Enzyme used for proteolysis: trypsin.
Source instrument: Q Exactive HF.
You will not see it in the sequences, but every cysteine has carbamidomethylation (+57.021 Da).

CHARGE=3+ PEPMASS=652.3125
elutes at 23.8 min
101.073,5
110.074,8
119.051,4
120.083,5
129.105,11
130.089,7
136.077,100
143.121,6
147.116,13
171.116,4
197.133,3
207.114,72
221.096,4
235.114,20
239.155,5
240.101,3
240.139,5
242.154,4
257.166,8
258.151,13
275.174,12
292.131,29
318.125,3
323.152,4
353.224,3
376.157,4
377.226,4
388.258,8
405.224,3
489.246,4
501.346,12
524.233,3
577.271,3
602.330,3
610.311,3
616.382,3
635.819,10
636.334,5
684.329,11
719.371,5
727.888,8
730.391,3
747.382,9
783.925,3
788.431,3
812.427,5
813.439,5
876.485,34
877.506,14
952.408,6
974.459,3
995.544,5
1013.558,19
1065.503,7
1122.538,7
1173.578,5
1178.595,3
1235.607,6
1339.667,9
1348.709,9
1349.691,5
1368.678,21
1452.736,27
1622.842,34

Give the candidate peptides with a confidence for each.
AYGLLS(ph)PCHPYDILQK
Match probability: 99%

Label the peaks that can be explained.
136.077 imm(Y)
207.114 a2
1622.842 y14-H3PO4
876.485 y7
292.131 b3
1452.736 y12-H3PO4
1013.558 y8
147.116 y1
275.174 y2
501.346 y4
129.105 y1-H2O
635.819 y10 2+
1339.667 y11-H3PO4
388.258 y3
110.074 imm(H)
130.089 y1-NH3
1173.578 y9
101.073 imm(Q)
995.544 y8-H2O
171.116 GL internal
242.154 LQ internal

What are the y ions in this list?
y1, y2, y3, y4, y7, y8, y9 and y10.

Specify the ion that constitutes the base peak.
m/z 136.077 is labelled imm(Y), which refers to the immonium ion of tyrosine.